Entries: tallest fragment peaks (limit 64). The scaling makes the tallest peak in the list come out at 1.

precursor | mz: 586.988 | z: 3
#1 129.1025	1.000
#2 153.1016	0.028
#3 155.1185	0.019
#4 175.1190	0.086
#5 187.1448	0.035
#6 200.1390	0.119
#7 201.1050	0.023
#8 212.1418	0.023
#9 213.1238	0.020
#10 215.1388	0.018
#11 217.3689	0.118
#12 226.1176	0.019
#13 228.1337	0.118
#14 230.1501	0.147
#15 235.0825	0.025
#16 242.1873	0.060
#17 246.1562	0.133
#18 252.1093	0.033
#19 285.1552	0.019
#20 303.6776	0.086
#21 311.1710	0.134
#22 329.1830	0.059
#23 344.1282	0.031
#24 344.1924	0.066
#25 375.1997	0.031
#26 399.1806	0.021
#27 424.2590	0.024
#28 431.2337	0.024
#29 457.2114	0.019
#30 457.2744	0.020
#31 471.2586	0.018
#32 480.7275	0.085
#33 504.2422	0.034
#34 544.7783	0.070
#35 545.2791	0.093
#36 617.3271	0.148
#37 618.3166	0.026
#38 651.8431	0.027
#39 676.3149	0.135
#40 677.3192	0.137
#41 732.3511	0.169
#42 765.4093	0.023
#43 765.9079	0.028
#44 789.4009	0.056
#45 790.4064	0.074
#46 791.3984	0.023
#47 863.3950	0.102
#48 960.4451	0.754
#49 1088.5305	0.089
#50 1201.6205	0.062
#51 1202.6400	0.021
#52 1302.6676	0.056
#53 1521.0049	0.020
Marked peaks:
175.12: y1+
246.16: y2+
375.20: y3+
504.24: y4+
617.33: y5+
732.35: y6+
863.40: y7+
960.45: y8+
480.73: y8++
1088.53: y9+
544.78: y9++
1201.62: y10+
1302.67: y11+
651.84: y11++
765.41: y13++
230.15: b2+
344.19: b3+
457.27: b4+
212.14: b2-H2O+
213.12: b2-NH3+
187.14: IT-CO internal
200.14: NI-CO internal
215.14: IT internal
228.13: NI internal
242.19: LK internal
311.17: NIT-H2O internal
329.18: NIT internal
344.13: PMD internal
457.21: PMDI internal
765.91: y13++ M+1
Likeliest peptide: TKNITLKPMDIEEAR
Conf.: 99%
Monoisotopic mass: 1757.9346 Da
Matched intensity: 57%
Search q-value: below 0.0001
Source protein: Ribosome hibernation promoting factor (raiA, A0AAX1K1E3)
Residues: 130-144
Species: Streptococcus mutans
Neutral mass: 1757.942 Da
Order not fixed by the main ion series: T1-K2
Probably mixed in: NHFKEAQIIMNAGQR [z=3] - b2+ 252.11, b3+ 399.18, y4+ 431.23, y5+ 545.28, y7+ 789.40

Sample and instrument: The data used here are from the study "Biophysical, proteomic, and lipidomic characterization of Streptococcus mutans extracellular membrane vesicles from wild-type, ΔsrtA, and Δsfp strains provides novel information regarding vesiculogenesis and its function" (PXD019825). This sample is of Streptococcus mutans serotype C origin. The sample: material: cytoplasmic membrane; medium: Terleckyj defined medium; genotype: wild type. Digestion enzyme: trypsin. Mass spectrometer: Q Exactive HF.